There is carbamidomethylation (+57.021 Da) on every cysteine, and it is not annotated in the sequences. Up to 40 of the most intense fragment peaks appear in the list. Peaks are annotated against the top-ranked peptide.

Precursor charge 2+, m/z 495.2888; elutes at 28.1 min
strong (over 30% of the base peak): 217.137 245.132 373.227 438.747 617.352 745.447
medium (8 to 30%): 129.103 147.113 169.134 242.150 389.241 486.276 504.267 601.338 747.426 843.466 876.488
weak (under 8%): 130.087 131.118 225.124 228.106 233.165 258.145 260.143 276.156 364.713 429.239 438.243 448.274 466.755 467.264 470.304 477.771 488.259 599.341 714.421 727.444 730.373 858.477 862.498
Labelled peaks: 147.113: y1+, 276.156: y2+, 389.241: y3+, 504.267: y4+, 617.352: y5+, 745.447: y6+, 876.488: y7+, 438.747: y7++, 245.132: b2+, 373.227: b3+, 601.338: b5+, 714.421: b6+, 843.466: b7+, 129.103: y1-H2O+, 130.087: y1-NH3+, 258.145: y2-H2O+, 599.341: y5-H2O+, 364.713: y6-NH3++, 858.477: y7-H2O+, 217.137: a2+, 260.143: MK internal
Peptide candidates:
1. IMKIDIEK (prob. 99%)
Elemental formula: C44H80N10O13S
Measured neutral mass: 988.563 Da

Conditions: Sample details: run type: standard. The method of fragmentation was HCD. Source: synthetic peptides.